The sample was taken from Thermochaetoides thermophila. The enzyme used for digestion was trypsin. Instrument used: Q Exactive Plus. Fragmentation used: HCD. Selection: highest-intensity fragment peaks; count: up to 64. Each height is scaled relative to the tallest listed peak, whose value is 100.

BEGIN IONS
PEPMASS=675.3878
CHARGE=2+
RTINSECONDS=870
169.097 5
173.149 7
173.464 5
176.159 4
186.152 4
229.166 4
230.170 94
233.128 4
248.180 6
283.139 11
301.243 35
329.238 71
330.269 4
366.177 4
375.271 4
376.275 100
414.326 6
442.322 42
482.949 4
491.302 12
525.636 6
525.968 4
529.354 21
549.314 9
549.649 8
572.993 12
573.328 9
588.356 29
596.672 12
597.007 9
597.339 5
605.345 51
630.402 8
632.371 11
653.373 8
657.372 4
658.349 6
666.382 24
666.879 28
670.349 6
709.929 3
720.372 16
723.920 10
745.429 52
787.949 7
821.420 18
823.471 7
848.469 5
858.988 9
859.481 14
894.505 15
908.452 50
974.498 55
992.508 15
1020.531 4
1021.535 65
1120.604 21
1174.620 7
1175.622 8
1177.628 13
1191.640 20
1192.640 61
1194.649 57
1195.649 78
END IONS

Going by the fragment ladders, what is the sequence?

Precursor: m/z 675.3878; charge: 2+; neutral mass: 1348.761 Da.

We read the y series from the C-terminus, starting from water plus a proton (19.018):
y1 376.275: +357.257 = K(+229.16)
y2 491.302: +115.027 = D
y3 605.345: +114.043 = N
y4 720.372: +115.027 = D
y5 821.420: +101.048 = T
y6 908.452: +87.032 = S
y7 1021.535: +113.083 = L/I
From the final y ion to the whole peptide (MH+): 328.23 = V with the terminal +229.16

The b ladder begins at 1.007 (a proton) and is read from the N-terminus:
b1 329.238: +328.231 = V with the terminal +229.16
b2 442.322: +113.084 = L/I
b3 529.354: +87.032 = S
b4 630.402: +101.048 = T
b5 745.429: +115.027 = D
b7 974.498: +229.069 = a mass that would fit D + N
Delta mass, final b ion to full peptide (MH+ minus water): 357.26 = K(+229.16)

Peptide matched to the spectrum: [+229.1629]-VLSTDNDK[+229.1629], computed mass 1348.760 Da. Note that the steps do not separate L from I.

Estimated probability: 0.99
Fragment annotation: 376.275 [y1], 230.170 [tag ion], 329.238 [b1], 1021.535 [y7], 974.498 [b7], 745.429 [b5], 605.345 [y3], 908.452 [y6], 442.322 [b2], 301.243 [a1], 666.879 [parent-NH3++], 666.382 [parent-H2O++], 529.354 [b3], 821.420 [y5], 720.372 [y4], 491.302 [y2], 630.402 [b4], 414.326 [a2]